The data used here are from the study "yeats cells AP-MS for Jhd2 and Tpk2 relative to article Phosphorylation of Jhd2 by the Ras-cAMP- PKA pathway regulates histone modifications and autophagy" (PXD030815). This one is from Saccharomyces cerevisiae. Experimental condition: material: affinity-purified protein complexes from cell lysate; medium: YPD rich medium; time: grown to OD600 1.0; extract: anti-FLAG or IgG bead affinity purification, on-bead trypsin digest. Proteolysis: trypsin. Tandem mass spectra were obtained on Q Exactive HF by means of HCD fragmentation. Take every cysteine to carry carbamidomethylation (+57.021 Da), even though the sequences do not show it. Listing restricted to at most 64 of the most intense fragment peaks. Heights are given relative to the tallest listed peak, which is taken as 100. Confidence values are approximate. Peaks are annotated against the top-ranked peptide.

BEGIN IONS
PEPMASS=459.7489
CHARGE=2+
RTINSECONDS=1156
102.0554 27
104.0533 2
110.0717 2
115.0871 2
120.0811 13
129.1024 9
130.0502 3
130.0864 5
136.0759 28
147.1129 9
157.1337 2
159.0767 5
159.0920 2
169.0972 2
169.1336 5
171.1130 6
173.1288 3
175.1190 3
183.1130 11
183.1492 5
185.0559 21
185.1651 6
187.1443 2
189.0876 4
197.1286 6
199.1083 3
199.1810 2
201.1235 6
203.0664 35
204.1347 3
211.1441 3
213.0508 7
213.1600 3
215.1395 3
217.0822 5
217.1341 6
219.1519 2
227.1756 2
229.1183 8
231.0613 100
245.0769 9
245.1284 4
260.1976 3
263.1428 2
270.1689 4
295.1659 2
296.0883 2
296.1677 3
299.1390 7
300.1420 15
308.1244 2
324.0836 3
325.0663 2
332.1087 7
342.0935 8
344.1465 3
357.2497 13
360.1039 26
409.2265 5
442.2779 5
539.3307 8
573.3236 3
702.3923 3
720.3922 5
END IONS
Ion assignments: 120.08 -> Imm-F | 129.10 -> y1-H2O | 130.09 -> y1-NH3 | 147.11 -> y1 | 171.11 -> a2 | 199.11 -> b2 | 260.20 -> y2 | 357.25 -> y3 | 409.23 -> y7(2+) | 573.32 -> y5 | 720.39 -> y6
Sequences that fit:
1. TPFTDPLK (highly likely, 90%)
Elemental formula: C43H67N9O13
Mass error: -2.8 ppm
Intensity explained: 14%
Bond coverage: 6 of 7
Source protein: Vacuolar protein sorting-associated protein 5 (VPS5, Q92331)
Residues: 190-197
Protein's organism: Saccharomyces cerevisiae
Stretches of unproven order: T4-D5